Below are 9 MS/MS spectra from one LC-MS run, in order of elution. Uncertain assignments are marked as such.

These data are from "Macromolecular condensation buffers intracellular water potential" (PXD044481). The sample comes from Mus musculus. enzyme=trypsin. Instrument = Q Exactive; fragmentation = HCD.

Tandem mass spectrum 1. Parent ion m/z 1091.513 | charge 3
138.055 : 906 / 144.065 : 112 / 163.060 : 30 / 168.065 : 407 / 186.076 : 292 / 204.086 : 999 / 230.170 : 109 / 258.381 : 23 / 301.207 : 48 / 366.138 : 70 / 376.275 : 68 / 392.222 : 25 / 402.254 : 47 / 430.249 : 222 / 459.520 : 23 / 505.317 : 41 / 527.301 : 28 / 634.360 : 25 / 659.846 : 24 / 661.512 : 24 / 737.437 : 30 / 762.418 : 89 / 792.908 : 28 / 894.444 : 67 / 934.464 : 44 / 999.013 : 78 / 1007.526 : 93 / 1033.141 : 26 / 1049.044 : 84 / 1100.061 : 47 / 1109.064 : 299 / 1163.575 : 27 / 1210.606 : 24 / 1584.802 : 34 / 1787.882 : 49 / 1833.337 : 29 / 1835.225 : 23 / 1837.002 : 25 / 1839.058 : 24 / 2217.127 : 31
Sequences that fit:
1. [TMT6plex]-AEPPLN[Glycan:HexNAc3Hex4]ASAGDQEEK[TMT6plex] picked at isotope +1 - 90%
Monoisotopic mass: 3270.4915 Da
Cleavages seen: 10 of 14
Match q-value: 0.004
Protein match: Hypoxia up-regulated protein 1 (Hyou1, Q9JKR6)
Observed mass: 3271.517 Da (M+1 peak)
Peak assignments:
oxonium HexNAc: 204.086
oxonium HexNAc fragment: 138.055
oxonium HexNAc-2H2O: 168.065
Y1(2+): 1109.064
oxonium HexNAc-H2O: 186.076
b2: 430.249
oxonium HexNAc fragment: 144.065
tag ion: 230.170
Y0(2+): 1007.526
y4: 762.418
oxonium HexHexNAc: 366.138
y1: 376.275
b1: 301.207
a2: 402.254
y6: 934.464
y2: 505.317
y13: 1584.802
Y1: 2217.127
b5: 737.437
b3: 527.301
y13(2+): 792.908
y9: 1163.575
y3: 634.360
Y2(2+): 1210.606

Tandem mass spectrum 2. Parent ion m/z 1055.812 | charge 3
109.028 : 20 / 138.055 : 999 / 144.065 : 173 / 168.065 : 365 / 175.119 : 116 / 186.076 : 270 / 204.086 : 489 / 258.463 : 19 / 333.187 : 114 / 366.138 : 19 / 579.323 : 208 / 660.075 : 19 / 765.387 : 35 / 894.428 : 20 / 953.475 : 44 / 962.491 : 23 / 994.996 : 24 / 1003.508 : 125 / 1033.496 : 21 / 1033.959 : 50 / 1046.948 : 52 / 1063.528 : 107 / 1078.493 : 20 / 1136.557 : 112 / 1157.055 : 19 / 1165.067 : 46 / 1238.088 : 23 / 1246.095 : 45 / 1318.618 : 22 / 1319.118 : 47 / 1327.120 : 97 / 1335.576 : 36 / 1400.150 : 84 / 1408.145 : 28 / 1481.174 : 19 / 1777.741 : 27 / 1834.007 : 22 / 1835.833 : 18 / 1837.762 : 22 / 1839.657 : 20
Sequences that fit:
1. [TMT6plex]-AN[Glycan:HexNAc3Hex3Fuc1]ESRLEEADQLYR picked at isotope +1 - 90%
Monoisotopic mass: 3163.4242 Da
Cleavages seen: 5 of 13
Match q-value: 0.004
Protein match: Protein O-mannosyl-transferase TMTC3 (Tmtc3, Q8BRH0)
Observed mass: 3164.414 Da (M+1 peak)
Peak assignments:
oxonium HexNAc fragment: 138.055
oxonium HexNAc: 204.086
oxonium HexNAc-2H2O: 168.065
oxonium HexNAc-H2O: 186.076
y4: 579.323
oxonium HexNAc fragment: 144.065
y1: 175.119
y9: 1136.557
Y1(2+): 1063.528
Y4(2+): 1327.120
Y2(2+): 1165.067
Y3(2+): 1246.095
y6: 765.387
Y5(2+): 1408.145
Y2+Fuc(2+): 1238.088
y7: 894.428
oxonium HexHexNAc: 366.138

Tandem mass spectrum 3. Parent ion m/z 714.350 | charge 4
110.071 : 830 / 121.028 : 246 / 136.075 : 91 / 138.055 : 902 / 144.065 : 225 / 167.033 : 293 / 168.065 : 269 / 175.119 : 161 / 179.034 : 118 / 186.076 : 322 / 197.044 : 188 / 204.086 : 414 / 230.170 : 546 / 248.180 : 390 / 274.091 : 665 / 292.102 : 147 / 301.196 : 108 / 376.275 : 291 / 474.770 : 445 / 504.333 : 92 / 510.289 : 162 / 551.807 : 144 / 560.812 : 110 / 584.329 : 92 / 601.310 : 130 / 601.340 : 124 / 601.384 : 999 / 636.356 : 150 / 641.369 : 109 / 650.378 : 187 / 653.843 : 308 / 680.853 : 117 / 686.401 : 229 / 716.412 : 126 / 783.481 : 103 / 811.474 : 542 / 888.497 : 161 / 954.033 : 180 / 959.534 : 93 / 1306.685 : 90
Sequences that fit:
1. [TMT6plex]-IEEPIHAT[Glycan:O-HexNAc1Hex1NeuAc2]ADPQK[TMT6plex] - 90%
Monoisotopic mass: 2853.3796 Da
Cleavages seen: 9 of 12
Protein match: Fractalkine (Cx3cl1, O35188)
Observed mass: 2853.371 Da
Peak assignments:
y3: 601.384
oxonium HexNAc fragment: 138.055
imm. H: 110.071
oxonium NeuAc-H2O: 274.091
tag ion: 230.170
b5: 811.474
b6(2+): 474.770
oxonium HexNAc: 204.086
oxonium HexNAc-H2O: 186.076
b10(2+): 653.843
y1: 376.275
oxonium HexNAc-2H2O: 168.065
oxonium HexNAc fragment: 144.065
Y0(2+): 954.033
b7(2+): 510.289
y6: 888.497
Y0(3+): 636.356
oxonium NeuAc: 292.102
b8-H2O(2+): 551.807
y4: 716.412
b3: 601.340
b8(2+): 560.812
y3(2+): 301.196
a5: 783.481
y7: 959.534
y2: 504.333
b10: 1306.685

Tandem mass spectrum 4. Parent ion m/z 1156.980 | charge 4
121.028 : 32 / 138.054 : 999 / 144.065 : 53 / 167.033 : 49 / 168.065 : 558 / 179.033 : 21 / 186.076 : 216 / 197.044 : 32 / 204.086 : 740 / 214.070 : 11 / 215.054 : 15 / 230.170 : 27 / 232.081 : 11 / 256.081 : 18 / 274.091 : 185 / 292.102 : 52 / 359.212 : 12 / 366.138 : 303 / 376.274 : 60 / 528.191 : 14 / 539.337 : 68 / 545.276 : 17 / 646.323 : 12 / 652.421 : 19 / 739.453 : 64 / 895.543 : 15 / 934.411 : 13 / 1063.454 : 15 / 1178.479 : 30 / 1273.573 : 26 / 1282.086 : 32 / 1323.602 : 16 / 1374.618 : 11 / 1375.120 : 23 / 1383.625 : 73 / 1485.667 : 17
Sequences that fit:
1. [TMT6plex]-EGETC[Carbamidomethyl]GAEDNDTC[Carbamidomethyl]GVSLYK[TMT6plex] with an N-glycan of about 2061 Da, composition not settled, taking the precursor as the M+1 isotope peak - 90%
Observed mass: 4623.891 Da
Peak assignments:
oxonium HexNAc fragment: 138.054
oxonium HexNAc: 204.086
oxonium HexNAc-2H2O: 168.065
oxonium HexHexNAc: 366.138
oxonium HexNAc-H2O: 186.076
Y1(2+): 1383.625
y2: 539.337
y4: 739.453
y1: 376.274
oxonium HexNAc fragment: 144.065
Y0(2+): 1282.086
b9: 1178.479
tag ion: 230.170
y3: 652.421
b3: 545.276
b8: 1063.454
y6: 895.543
oxonium Hex2HexNAc: 528.191
b7: 934.411
b1: 359.212
b4: 646.323

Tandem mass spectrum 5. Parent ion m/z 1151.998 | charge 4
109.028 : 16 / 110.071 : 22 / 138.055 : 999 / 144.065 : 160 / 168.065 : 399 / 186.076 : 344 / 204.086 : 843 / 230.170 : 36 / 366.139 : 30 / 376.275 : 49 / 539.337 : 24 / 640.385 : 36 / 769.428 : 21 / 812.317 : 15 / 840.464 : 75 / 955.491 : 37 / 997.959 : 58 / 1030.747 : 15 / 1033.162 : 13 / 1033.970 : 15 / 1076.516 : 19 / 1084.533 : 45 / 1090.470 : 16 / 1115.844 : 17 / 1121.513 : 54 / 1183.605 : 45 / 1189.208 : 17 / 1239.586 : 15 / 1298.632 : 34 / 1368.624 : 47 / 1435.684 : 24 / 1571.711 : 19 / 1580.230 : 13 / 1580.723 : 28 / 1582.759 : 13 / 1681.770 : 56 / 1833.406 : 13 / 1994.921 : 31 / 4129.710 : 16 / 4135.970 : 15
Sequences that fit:
1. [TMT6plex]-NATYGHYEPGEEFHDVEDAETYK[TMT6plex] carrying about 1445 Da of N-glycan of unsettled composition, taking the precursor as the M+1 isotope peak - 90%
Observed mass: 4603.963 Da
Peak assignments:
oxonium HexNAc fragment: 138.055
oxonium HexNAc: 204.086
oxonium HexNAc-2H2O: 168.065
oxonium HexNAc-H2O: 186.076
oxonium HexNAc fragment: 144.065
y5: 840.464
y15(2+): 997.959
Y1(2+): 1681.770
Y1(3+): 1121.513
y1: 376.275
y7: 1084.533
y8: 1183.605
y6: 955.491
y3: 640.385
tag ion: 230.170
y9: 1298.632
y15: 1994.921
oxonium HexHexNAc: 366.139
Y0(2+) M+1: 1580.723
y10: 1435.684
y2: 539.337
imm. H: 110.071
y4: 769.428
Y2(3+): 1189.208
Y0(2+): 1580.230
y11: 1582.759

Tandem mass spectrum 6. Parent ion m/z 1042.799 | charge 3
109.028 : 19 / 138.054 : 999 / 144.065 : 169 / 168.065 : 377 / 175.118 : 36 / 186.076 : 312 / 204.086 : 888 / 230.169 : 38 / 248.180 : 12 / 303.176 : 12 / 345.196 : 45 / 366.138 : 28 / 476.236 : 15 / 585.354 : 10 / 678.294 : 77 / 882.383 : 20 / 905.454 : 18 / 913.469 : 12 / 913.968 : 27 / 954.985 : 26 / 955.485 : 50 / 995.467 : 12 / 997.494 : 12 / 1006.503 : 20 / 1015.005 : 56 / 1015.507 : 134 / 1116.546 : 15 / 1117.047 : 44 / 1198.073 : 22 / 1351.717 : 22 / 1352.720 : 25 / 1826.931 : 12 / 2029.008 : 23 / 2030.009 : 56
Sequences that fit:
1. [TMT6plex]-DMSDGFISNLTIQR plus an N-glycan near 1298 Da; its composition is open, taking the precursor as the M+2 isotope peak - 90%
Observed mass: 3125.375 Da
Peak assignments:
oxonium HexNAc fragment: 138.054
oxonium HexNAc: 204.086
oxonium HexNAc-2H2O: 168.065
oxonium HexNAc-H2O: 186.076
oxonium HexNAc fragment: 144.065
Y1(2+) M+1: 1015.507
b4: 678.294
Y1(2+): 1015.005
Y1 M+1: 2030.009
b1: 345.196
tag ion: 230.169
y1: 175.118
oxonium HexHexNAc: 366.138
Y1: 2029.008
b6: 882.383
b2: 476.236
Y2(2+): 1116.546
b7: 995.467
Y0(2+): 913.469
y2: 303.176

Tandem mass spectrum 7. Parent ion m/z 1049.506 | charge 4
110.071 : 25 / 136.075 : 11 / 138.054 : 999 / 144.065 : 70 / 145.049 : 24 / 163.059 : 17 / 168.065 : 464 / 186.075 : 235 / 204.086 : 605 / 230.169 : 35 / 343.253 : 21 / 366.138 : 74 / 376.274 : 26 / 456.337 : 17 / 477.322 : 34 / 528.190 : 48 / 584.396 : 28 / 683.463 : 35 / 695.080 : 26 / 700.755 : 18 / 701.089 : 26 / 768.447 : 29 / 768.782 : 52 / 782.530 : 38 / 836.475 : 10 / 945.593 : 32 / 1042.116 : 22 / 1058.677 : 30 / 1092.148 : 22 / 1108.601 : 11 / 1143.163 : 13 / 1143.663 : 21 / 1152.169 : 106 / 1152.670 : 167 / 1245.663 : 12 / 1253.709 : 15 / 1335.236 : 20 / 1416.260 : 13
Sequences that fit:
1. [TMT6plex]-LLQVVYLHSNNITK[TMT6plex] carrying about 2093 Da of N-glycan of unsettled composition, taking the precursor as the M+2 isotope peak - 90%
Observed mass: 4193.995 Da
Peak assignments:
oxonium HexNAc fragment: 138.054
oxonium HexNAc: 204.086
oxonium HexNAc-2H2O: 168.065
oxonium HexNAc-H2O: 186.075
Y1(2+) M+1: 1152.670
Y1(2+): 1152.169
oxonium HexHexNAc: 366.138
oxonium HexNAc fragment: 144.065
Y1(3+) M+1: 768.782
oxonium Hex2HexNAc: 528.190
b5: 782.530
tag ion: 230.169
b4: 683.463
y2: 477.322
b6: 945.593
b7: 1058.677
Y1(3+): 768.447
b3: 584.396
Y0(3+) M+1: 701.089
y1: 376.274
imm. H: 110.071
b1: 343.253
Y0(3+): 700.755
b2: 456.337
Y2(2+): 1253.709
imm. Y: 136.075

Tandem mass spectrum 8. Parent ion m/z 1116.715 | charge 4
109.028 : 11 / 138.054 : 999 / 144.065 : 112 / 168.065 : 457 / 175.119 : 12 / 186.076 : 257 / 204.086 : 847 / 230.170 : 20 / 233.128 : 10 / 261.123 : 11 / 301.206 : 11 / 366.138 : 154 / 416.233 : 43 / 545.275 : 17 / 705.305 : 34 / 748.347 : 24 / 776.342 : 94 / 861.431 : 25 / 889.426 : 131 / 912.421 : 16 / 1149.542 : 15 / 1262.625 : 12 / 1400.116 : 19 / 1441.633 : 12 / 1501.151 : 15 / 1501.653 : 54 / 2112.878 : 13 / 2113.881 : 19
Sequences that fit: no confident match
Observed mass: 4462.831 Da

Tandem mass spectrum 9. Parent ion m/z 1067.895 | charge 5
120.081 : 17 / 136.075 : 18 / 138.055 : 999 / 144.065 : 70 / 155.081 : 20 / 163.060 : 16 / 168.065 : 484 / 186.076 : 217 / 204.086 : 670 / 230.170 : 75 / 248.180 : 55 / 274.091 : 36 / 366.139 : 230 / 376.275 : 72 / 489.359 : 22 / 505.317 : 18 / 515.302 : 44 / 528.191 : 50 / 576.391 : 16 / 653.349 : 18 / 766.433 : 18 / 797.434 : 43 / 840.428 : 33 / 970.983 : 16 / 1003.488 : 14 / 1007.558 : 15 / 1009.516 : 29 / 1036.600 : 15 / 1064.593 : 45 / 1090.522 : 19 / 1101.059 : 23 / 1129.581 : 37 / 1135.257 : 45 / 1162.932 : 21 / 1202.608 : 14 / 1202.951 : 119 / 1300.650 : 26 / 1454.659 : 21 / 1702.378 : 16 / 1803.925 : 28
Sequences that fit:
1. [TMT6plex]-FEFIQDESGGDK[TMT6plex]EFLGNLDNNSLK[TMT6plex], glycosylated (about 1931 Da of glycan, composition uncertain), taking the precursor as the M+1 isotope peak - 90%
Observed mass: 5334.439 Da
Peak assignments:
oxonium HexNAc fragment: 138.055
oxonium HexNAc: 204.086
oxonium HexNAc-2H2O: 168.065
oxonium HexHexNAc: 366.139
oxonium HexNAc-H2O: 186.076
Y1(3+): 1202.951
tag ion: 230.170
y1: 376.275
oxonium HexNAc fragment: 144.065
oxonium Hex2HexNAc: 528.191
Y0(3+): 1135.257
b6: 1009.516
Y1(2+): 1803.925
b19(2+): 1300.650
b15(2+): 1101.059
y2: 489.359
b11: 1454.659
b4: 766.433
b3: 653.349
imm. F: 120.081
y3: 576.391
Y0(2+): 1702.378
b13(2+): 970.983